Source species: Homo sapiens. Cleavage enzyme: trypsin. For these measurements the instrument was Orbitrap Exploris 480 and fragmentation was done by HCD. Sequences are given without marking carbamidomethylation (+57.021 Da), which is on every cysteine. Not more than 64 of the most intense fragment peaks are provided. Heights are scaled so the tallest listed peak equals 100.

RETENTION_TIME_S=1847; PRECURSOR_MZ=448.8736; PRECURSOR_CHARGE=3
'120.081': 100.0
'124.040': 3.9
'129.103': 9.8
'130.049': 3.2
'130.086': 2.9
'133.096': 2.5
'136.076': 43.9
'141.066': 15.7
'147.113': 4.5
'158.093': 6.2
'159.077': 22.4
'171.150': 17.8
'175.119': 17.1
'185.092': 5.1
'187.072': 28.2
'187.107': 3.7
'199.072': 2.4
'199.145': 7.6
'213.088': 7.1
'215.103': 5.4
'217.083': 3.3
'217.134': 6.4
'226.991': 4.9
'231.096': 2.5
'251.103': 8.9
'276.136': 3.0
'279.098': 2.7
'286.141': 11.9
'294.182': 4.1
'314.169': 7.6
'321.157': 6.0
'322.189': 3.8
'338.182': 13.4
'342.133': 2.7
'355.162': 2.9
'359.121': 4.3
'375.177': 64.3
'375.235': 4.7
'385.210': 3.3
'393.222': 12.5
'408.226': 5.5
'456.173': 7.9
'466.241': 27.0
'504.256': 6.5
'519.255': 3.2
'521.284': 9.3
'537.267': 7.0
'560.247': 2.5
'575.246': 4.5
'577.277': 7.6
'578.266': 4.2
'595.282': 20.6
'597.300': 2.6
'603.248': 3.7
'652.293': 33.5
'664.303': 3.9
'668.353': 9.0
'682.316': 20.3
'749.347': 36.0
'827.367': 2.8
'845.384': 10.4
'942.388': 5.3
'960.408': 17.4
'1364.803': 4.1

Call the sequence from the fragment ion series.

For the precursor at m/z 448.8736 in charge state 3+, the neutral mass is 1343.599 Da.

y series, C-terminal end first, starting from the mass of water plus a proton (19.018):
y1 175.119: +156.101 = R
y2 338.182: +163.063 = Y
y3 466.241: +128.059 = Q
y4 595.282: +129.041 = E
y5 682.316: +87.034 = S
y6 845.384: +163.068 = Y
y7 960.408: +115.024 = D
From the final y ion to the full peptide (MH+): 384.20 = residues not identified by this step

b ladder (N-terminus first), start = proton (1.007):
b 187.072: +186.065 = a gap that may be W, or A + D, or E + G (this step gives no order)
b 286.141: +99.069 = V
b 385.210: +99.069 = V

From these steps alone: [186.065]VVDYSEQYR.

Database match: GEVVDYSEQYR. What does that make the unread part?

186.065 = GE (calculated 186.064)
Whole peptide: calculated 1343.599 Da, measured 1343.599.

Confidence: very high
Labelled peaks: [(136.076, "immonium Y"), (158.093, "y1-NH3"), (159.077, "a2"), (175.119, "y1"), (187.072, "b2"), (286.141, "b3"), (314.169, "int(VVD)"), (321.157, "y2-NH3"), (338.182, "y2"), (385.210, "b4"), (466.241, "y3"), (577.277, "y4-H2O"), (595.282, "y4"), (664.303, "y5-H2O"), (682.316, "y5"), (827.367, "y6-H2O"), (845.384, "y6"), (942.388, "y7-H2O"), (960.408, "y7")]